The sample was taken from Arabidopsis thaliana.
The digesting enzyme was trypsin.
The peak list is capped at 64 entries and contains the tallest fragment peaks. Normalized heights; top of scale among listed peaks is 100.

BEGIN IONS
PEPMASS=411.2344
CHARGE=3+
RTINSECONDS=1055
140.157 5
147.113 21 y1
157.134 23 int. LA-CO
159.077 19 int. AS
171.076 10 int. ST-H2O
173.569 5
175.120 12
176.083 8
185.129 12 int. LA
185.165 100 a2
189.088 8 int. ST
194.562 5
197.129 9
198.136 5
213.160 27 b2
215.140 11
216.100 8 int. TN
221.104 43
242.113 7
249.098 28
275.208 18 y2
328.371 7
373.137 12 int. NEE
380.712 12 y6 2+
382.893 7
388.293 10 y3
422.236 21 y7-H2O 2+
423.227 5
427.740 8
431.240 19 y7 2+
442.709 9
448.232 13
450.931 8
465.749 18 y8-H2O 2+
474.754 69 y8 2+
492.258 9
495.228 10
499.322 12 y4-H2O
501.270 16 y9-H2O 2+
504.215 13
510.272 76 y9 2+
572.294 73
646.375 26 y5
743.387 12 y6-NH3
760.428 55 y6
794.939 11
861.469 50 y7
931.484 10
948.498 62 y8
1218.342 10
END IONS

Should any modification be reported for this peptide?
Modifications to report: none.

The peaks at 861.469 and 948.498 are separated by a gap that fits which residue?
The distance between the peaks is 87.029, which fits the residue mass of serine (S), 87.032.

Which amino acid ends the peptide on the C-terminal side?
Lysine, K.

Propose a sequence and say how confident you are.
VLASTNEELKK
Match probability: 0.99

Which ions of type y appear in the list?
y1, y2, y3, y5, y6, y7, y8 and y9.